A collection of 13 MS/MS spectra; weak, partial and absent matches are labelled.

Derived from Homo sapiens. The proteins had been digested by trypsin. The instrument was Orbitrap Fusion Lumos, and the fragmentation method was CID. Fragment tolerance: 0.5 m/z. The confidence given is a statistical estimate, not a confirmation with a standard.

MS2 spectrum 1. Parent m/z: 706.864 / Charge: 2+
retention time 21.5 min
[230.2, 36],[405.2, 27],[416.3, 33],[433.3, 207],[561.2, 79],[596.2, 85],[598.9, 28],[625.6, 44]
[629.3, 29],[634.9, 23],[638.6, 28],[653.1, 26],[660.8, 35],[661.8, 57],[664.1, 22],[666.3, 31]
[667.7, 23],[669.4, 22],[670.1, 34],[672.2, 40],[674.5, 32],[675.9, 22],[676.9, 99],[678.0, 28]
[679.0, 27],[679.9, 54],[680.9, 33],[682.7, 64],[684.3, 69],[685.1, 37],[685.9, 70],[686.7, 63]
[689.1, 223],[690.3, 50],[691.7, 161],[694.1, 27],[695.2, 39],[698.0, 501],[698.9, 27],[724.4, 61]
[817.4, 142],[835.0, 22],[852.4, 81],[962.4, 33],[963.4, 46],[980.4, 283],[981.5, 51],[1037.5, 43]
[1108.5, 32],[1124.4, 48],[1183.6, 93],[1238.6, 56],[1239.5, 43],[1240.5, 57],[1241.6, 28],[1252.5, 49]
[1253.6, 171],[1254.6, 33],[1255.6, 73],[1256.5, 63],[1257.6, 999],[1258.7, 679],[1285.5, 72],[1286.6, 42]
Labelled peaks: 698.0 parent-H2O++ | 980.4 y9 | 433.3 b1 | 817.4 b4 | 596.2 y6 | 852.4 y8 | 561.2 b2 | 724.4 y7 | 1238.6 b9 | 981.5 y9 M+1 | 1124.4 b7 | 1239.5 b9 M+1 | 1037.5 b6 | 405.2 a1
Top hit: (tmtpro)-QQQQYGSGGR 99%
Species: Homo sapiens
Neutral mass: 1411.713 Da
Residues whose order the peaks leave open: Y5-G6

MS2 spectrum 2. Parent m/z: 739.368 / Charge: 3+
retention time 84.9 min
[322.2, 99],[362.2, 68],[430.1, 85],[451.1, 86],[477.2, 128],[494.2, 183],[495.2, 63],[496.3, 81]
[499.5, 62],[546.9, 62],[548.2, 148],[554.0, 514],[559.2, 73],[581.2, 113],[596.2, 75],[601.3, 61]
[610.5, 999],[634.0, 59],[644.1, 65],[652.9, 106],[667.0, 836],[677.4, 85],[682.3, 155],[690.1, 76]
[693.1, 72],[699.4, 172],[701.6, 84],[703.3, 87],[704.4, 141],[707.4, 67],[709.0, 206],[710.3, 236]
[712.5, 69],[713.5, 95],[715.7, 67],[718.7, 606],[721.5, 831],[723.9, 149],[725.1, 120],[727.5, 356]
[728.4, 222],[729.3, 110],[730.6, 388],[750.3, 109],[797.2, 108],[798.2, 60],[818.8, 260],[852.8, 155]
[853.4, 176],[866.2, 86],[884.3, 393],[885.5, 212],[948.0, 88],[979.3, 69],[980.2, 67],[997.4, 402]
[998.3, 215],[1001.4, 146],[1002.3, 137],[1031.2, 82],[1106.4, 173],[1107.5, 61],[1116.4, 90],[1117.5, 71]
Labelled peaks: 610.5 b7++ | 667.0 b8++ | 554.0 b6++ | 997.4 y9 | 884.3 y8 | 727.5 y12++ | 710.3 b9++ | 998.3 y9 M+1 | 885.5 y8 M+1 | 494.2 y4 | 1106.4 b6 | 682.3 y6 | 477.2 y4-NH3 | 581.2 y5 | 797.2 y7 | 322.2 y2 | 948.0 b14++ | 701.6 b9-H2O++ | 496.3 b5++ | 495.2 y4 M+1 | 499.5 y9++ | 546.9 y10-H2O++ | 1107.5 b6 M+1 | 798.2 y7 M+1
Top hit: (tmtpro)-TDLEK(succ)DIISDTSGDFR 85%
Neutral mass: 2215.082 Da
Residues whose order the peaks leave open: T1-E4, G13-D14, F15-R16

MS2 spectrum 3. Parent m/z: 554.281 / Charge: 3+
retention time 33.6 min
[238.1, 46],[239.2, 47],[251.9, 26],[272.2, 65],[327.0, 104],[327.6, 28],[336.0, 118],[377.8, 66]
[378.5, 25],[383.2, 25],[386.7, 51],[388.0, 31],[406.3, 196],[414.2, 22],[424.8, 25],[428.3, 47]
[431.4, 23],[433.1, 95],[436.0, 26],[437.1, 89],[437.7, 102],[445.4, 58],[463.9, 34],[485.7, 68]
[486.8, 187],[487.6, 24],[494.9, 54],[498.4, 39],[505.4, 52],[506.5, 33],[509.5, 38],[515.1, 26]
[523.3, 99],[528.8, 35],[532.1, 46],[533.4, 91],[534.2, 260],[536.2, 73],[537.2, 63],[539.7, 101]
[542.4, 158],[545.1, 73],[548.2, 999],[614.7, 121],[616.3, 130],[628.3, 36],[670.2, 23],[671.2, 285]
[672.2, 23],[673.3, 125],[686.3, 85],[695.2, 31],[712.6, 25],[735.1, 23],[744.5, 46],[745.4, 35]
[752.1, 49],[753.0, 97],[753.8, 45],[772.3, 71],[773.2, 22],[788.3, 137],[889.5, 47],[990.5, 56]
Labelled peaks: -
Top hit: no confident match
Neutral mass: 1659.821 Da

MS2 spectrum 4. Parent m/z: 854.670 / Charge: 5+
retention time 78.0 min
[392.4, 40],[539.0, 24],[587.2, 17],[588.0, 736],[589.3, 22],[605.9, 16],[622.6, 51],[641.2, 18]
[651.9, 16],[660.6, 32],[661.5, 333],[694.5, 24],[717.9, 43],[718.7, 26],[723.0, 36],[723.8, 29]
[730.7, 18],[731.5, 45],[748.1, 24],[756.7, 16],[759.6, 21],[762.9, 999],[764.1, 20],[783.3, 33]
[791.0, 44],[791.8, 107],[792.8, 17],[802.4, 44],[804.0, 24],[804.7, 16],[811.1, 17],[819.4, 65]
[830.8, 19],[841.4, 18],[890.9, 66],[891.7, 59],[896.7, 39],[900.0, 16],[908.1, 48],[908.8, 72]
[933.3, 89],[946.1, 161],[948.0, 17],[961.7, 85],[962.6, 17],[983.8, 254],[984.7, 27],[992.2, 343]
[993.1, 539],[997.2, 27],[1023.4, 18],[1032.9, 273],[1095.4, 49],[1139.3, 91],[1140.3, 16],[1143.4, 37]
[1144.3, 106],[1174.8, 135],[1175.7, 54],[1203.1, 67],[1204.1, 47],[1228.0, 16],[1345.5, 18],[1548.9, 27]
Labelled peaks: -
Top hit: none found
Neutral mass: 4268.314 Da

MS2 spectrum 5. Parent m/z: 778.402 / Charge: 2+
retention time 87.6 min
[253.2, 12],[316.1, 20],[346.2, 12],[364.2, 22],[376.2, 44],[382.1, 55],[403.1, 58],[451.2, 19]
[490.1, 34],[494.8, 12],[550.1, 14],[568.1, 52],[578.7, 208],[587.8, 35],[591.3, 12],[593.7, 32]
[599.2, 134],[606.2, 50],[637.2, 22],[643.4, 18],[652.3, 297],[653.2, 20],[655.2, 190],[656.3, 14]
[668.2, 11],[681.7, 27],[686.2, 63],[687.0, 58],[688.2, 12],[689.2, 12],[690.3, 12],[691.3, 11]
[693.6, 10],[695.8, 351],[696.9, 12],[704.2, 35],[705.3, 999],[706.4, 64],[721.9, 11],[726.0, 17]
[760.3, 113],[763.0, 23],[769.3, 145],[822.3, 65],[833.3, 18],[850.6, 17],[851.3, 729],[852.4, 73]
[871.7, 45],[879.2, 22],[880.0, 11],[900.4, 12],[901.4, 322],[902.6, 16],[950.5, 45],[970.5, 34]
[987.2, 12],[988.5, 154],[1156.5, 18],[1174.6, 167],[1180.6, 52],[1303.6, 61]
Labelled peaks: 705.3 b4 | 851.3 y7 | 901.4 b6 | 655.2 y5 | 1174.6 b8 | 988.5 b7 | 769.3 parent-H2O++ | 852.4 y7 M+1 | 706.4 b4 M+1 | 1303.6 b9 | 382.1 y3 | 568.1 y4 | 1180.6 y10 | 606.2 b3 | 950.5 y8 | 376.2 b1 | 970.5 b7-H2O | 637.2 y5-H2O | 364.2 y3-H2O | 656.3 y5 M+1
Top hit: (tmtpro)-ATEVPVSWESF 99%
Neutral mass: 1554.789 Da
Residues whose order the peaks leave open: T2-E3, P5-V6, S10-F11

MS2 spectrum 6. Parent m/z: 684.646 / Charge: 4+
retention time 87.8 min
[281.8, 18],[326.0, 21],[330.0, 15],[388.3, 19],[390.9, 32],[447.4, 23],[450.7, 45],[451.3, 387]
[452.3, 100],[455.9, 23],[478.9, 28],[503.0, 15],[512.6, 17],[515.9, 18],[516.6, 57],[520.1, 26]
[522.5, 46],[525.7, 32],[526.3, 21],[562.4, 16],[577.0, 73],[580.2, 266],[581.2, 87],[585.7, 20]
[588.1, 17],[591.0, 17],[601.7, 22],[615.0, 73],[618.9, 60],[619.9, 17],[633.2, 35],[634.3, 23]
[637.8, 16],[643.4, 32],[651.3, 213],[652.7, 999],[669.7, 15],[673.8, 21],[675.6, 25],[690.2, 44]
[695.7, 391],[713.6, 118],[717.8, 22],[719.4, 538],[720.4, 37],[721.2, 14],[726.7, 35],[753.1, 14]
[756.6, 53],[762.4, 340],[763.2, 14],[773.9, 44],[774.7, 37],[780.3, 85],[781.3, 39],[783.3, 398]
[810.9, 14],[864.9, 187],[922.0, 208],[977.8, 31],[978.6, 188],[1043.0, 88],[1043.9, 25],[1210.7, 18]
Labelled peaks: 783.3 b8++ | 451.3 y1 | 580.2 y2 | 651.3 y3 | 864.9 b9++ | 452.3 y1 M+1 | 1043.0 b12++ | 581.2 y2 M+1 | 780.3 y4 | 618.9 b5++ | 773.9 b8-H2O++ | 781.3 y4 M+1 | 390.9 y4++ | 447.4 y5++ | 585.7 y7++
Top hit: (tmtpro)-AK(tmtpro)ELWQSIYNLEAEK(tmtpro) picked at isotope +1 60%; else (tmtpro)-AK(tmtpro)ELWQ(deam)SIYNLEAEK(tmtpro) 35%; else (tmtpro)-AK(tmtpro)ELWQSIYN(deam)LEAEK(tmtpro) 5%
Species: Homo sapiens
Neutral mass: 2734.555 Da (M+1 peak)

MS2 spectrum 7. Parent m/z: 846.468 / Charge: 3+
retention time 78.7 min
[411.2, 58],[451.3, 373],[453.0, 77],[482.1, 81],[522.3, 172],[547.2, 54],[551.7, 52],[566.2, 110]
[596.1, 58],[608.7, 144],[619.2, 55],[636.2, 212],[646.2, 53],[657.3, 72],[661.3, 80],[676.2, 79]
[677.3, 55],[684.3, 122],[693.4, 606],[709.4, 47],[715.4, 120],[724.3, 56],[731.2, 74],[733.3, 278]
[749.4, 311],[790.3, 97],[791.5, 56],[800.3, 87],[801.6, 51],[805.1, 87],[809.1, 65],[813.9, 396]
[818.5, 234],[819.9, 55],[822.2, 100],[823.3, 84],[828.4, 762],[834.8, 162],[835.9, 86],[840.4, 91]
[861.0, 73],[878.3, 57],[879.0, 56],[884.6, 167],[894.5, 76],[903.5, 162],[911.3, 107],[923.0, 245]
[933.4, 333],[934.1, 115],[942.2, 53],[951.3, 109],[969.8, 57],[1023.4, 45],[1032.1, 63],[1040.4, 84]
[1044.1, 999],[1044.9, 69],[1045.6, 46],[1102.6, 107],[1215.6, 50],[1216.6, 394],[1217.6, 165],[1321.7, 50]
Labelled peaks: 1044.1 b17++ | 693.4 y4 | 813.9 b12++ | 1216.6 b8 | 451.3 y1 | 749.4 b11++ | 923.0 b14++ | 636.2 y3 | 522.3 y2 | 1217.6 b8 M+1 | 903.5 b5 | 951.3 b15++ | 1102.6 b7 | 790.3 b4 | 805.1 b12-H2O++ | 661.3 y10++ | 894.5 y6-NH3 | 657.3 b9++ | 1321.7 y10 | 709.4 y11-H2O++ | 1023.4 y7-NH3
Top hit: (tmtpro)-EDQIIQANPALEAFGNAK(tmtpro) 99%
Neutral mass: 2536.382 Da
Residues whose order the peaks leave open: E1-I4, Q6-A7, A10-L11, A13-F14

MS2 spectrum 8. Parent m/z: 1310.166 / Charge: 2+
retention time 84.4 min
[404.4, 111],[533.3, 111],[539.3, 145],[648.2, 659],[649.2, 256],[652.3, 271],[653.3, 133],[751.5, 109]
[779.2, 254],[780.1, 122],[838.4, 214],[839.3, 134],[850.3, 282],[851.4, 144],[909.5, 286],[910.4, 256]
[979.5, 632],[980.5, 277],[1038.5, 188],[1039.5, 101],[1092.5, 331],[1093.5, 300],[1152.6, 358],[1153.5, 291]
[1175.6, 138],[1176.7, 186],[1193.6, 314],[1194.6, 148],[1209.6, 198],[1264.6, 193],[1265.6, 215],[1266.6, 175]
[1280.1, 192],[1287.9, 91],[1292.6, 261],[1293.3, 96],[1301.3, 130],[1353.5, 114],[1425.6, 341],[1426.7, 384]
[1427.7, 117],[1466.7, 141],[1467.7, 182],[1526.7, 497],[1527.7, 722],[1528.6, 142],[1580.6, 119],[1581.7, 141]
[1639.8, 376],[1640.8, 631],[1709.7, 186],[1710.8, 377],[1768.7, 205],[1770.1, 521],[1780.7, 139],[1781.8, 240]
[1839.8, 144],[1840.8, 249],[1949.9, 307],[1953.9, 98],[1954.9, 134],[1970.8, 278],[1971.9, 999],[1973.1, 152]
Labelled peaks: 648.2 b3 | 979.5 b6 | 1526.7 y13 | 1639.8 y14 | 1152.6 y10 | 1425.6 y12 | 1092.5 b7 | 1193.6 b8 | 1949.9 b15-NH3 | 1153.5 y10 M+1 | 909.5 y8 | 850.3 b5 | 1970.8 y17 | 980.5 b6 M+1 | 652.3 y5 | 649.2 b3 M+1 | 779.2 b4 | 1265.6 y11 | 838.4 y7 | 1768.7 y15 | 1038.5 y9 | 1709.7 b12 | 1266.6 y11 M+1 | 1194.6 b8 M+1 | 539.3 y4 | 851.4 b5 M+1 | 1839.8 y16 | 1466.7 b10 | 1581.7 b11 M+1 | 1780.7 b13 | 1175.6 b8-H2O | 1954.9 y17-NH3 M+1 | 839.3 y7 M+1 | 653.3 y5 M+1 | 780.1 b4 M+1 | 1580.6 b11 | 1353.5 b9 | 533.3 b2 | 1039.5 y9 M+1 | 1953.9 y17-NH3
Top hit: (tmtpro)-VEDMAELTC(cam)LNEASVLHNLR picked at isotope +1 98%
Species: Homo sapiens
Neutral mass: 2618.317 Da (M+1 peak)
Residues whose order the peaks leave open: V1-E2, S14-V15, H17-R20

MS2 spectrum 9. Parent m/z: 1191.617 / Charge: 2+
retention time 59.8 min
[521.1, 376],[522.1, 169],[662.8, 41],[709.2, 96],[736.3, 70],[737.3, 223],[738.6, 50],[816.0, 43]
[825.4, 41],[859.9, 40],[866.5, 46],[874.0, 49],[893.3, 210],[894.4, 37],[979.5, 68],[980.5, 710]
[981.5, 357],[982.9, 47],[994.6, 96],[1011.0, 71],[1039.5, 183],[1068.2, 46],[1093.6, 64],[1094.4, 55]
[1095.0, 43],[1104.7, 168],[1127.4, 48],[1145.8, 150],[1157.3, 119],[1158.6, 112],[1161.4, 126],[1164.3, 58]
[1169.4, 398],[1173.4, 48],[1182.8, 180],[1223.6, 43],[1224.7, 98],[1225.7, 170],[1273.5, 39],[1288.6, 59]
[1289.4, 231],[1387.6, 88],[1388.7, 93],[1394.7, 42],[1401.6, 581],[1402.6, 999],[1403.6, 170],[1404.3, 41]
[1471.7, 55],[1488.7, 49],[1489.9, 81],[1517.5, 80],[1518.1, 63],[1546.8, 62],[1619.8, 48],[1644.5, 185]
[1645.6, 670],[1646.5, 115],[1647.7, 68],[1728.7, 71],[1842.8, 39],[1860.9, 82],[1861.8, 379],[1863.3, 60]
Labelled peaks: 980.5 b4 | 1401.6 y11 | 521.1 y3 | 981.5 b4 M+1 | 737.3 b1 | 893.3 y7 | 1644.5 y14 | 522.1 y3 M+1 | 1157.3 y9 | 1224.7 b6 | 709.2 a1 | 1388.7 b7 M+1 | 1387.6 b7 | 1860.9 b12 | 1728.7 b11-NH3 | 1093.6 b5 | 1288.6 y10 | 1471.7 b8-NH3 | 1094.4 b5 M+1 | 1488.7 b8 | 1842.8 b12-H2O | 894.4 y7 M+1
Top hit: (tmtpro)-K(tmtpro)GADIMYTGTVDC(cam)WR picked at isotope +1 99%
Neutral mass: 2381.219 Da (M+1 peak)
Residues whose order the peaks leave open: G2-D4, G9-D12, C13-R15

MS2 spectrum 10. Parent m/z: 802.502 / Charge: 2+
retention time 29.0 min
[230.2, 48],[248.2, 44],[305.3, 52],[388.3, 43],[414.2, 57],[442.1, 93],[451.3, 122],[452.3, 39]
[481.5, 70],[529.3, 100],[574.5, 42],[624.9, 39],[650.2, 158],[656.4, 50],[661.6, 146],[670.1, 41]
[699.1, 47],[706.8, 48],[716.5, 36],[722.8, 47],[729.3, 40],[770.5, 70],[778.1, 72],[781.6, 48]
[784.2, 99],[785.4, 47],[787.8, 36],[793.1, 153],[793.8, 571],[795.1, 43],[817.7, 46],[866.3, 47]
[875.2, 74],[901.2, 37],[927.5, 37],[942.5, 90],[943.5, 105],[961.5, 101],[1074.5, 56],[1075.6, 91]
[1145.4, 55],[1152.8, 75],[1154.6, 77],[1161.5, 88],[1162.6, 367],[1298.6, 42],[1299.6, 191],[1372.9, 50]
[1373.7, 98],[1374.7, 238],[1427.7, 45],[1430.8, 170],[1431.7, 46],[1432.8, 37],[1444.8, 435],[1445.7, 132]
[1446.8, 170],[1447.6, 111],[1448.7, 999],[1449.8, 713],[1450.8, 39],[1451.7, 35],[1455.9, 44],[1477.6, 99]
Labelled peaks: 793.8 parent-NH3++ | 793.1 parent-H2O++ | 661.6 y3 | 451.3 y1 | 943.5 y6-H2O | 961.5 y6 | 529.3 b2 | 442.1 b1 | 942.5 b6 | 1161.5 y8 | 414.2 a1 | 1074.5 y7 | 729.3 b4 | 452.3 y1 M+1
Top hit: (tmtpro)-HSLSGRPLK(tmtpro) picked at isotope +1 99%
Species: Homo sapiens
Neutral mass: 1602.989 Da (M+1 peak)
Residues whose order the peaks leave open: G5-R6, P7-L8

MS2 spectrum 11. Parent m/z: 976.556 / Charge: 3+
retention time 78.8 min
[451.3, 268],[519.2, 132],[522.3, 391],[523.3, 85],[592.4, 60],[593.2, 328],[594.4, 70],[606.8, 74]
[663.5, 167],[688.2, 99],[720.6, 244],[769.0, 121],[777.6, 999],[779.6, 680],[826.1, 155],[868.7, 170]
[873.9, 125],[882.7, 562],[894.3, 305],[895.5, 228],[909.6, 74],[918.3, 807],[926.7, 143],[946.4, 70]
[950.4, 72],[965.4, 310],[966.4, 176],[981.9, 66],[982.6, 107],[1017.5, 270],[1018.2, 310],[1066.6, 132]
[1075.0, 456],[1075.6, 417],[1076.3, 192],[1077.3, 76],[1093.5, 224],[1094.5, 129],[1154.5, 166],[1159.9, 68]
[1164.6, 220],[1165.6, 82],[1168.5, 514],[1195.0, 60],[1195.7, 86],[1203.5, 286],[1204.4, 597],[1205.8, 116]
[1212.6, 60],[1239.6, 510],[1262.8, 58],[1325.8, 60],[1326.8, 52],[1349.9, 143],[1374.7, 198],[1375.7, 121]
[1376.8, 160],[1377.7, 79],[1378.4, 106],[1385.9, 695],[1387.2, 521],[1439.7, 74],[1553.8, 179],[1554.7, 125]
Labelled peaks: 777.6 b8++ | 918.3 b11++ | 779.6 y4 | 882.7 b10++ | 1168.5 b15++ | 1239.6 b17++ | 1075.0 b14++ | 522.3 y2 | 593.2 y3 | 965.4 y6 | 894.3 y5 | 1203.5 b16++ | 1017.5 b13++ | 451.3 y1 | 720.6 b7++ | 1093.5 y7 | 1164.6 y8 | 1374.7 y10 | 1553.8 b8 | 966.4 y6 M+1 | 663.5 b6++ | 826.1 b9++ | 519.2 b2 | 1094.5 y7 M+1 | 873.9 b10-NH3++ or b10-H2O++ | 1554.7 b8 M+1 | 1375.7 y10 M+1 | 688.2 y10++ | 523.3 y2 M+1 | 1165.6 y8 M+1 | 606.8 b5++ | 1439.7 b7 | 594.4 y3 M+1 | 981.9 b12++ | 1212.6 b5 | 1325.8 b6 | 1262.8 y17++ | 1326.8 b6 M+1
Top hit: (tmtpro)-VDK(tmtpro)NFINNPLAQADWAAK(tmtpro) 99%
Species: Homo sapiens
Neutral mass: 2926.646 Da
Residues whose order the peaks leave open: K3-F5

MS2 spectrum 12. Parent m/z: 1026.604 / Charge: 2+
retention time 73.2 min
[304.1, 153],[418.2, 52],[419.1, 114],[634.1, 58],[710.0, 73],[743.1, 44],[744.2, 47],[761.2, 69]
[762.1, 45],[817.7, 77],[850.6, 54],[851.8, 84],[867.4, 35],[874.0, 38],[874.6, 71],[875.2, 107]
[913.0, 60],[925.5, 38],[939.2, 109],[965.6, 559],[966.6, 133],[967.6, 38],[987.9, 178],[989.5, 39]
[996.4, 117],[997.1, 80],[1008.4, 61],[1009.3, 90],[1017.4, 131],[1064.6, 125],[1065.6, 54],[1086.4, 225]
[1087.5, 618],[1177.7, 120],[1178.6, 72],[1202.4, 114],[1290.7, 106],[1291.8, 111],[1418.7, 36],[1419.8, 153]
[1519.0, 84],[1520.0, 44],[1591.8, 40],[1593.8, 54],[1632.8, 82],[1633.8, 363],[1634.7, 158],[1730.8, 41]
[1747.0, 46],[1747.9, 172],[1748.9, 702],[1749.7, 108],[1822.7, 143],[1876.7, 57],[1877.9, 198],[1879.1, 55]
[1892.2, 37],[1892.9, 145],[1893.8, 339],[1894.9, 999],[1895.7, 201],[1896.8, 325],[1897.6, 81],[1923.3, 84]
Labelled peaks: 965.6 b3 | 1633.8 y11 | 1086.4 y9 | 1747.9 b10 | 1634.7 y11 M+1 | 304.1 y2 | 966.6 b3 M+1 | 1064.6 b4 | 1177.7 b5 | 419.1 y3 | 939.2 b11++ | 1290.7 b6 | 1632.8 b9 | 710.0 b7++ | 1178.6 b5 M+1 | 874.6 b10++ | 761.2 y6 | 1065.6 b4 M+1 | 850.6 b2 | 418.2 b1 | 744.2 y6-NH3 | 743.1 y6-H2O | 1730.8 b10-NH3 | 1418.7 b7
Top hit: (tmtpro)-LK(tmtpro)DVLLQVDDER picked at isotope +1 99%
Species: Homo sapiens
Neutral mass: 2051.193 Da (M+1 peak)
Residues whose order the peaks leave open: V8-D9

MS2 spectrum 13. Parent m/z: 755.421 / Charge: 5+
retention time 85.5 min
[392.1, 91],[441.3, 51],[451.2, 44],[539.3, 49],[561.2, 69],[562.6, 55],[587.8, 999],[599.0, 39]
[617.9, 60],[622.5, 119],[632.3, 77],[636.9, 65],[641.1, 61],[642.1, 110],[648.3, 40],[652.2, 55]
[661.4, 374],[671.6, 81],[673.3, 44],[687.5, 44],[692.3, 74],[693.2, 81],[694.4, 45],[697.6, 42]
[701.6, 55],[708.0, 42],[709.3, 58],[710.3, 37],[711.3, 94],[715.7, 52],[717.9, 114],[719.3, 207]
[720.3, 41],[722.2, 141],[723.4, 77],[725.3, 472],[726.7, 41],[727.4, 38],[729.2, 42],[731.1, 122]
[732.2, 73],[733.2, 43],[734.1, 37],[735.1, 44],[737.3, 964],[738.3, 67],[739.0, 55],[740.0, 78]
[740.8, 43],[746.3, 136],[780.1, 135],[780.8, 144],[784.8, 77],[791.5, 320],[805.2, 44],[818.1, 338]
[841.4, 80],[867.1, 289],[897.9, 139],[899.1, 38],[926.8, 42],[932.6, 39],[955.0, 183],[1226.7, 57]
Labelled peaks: 587.8 b7++ or y5++ | 661.4 y6++ | 791.5 y8++ | 955.0 b15++ | 897.9 b13++ | 717.9 y7++ | 671.6 b9++ | 841.4 b12++ or y9++ | 632.3 a3 | 1226.7 b20++ | 451.2 y1
Top hit: (tmtpro)-TH(ox)TC(cam)PPC(cam)PAPELLGGPSVFLFPPK(tmtpro)PK(tmtpro) 20%; else (tmtpro)-THTC(cam)P(ox)PC(cam)PAPELLGGPSVFLFPPK(tmtpro)PK(tmtpro) 15%; else (tmtpro)-THTC(cam)PP(ox)C(cam)PAPELLGGPSVFLFPPK(tmtpro)PK(tmtpro) 15%; else (tmtpro)-THTC(cam)PPC(cam)P(ox)APELLGGPSVFLFPPK(tmtpro)PK(tmtpro) 15%
Neutral mass: 3772.069 Da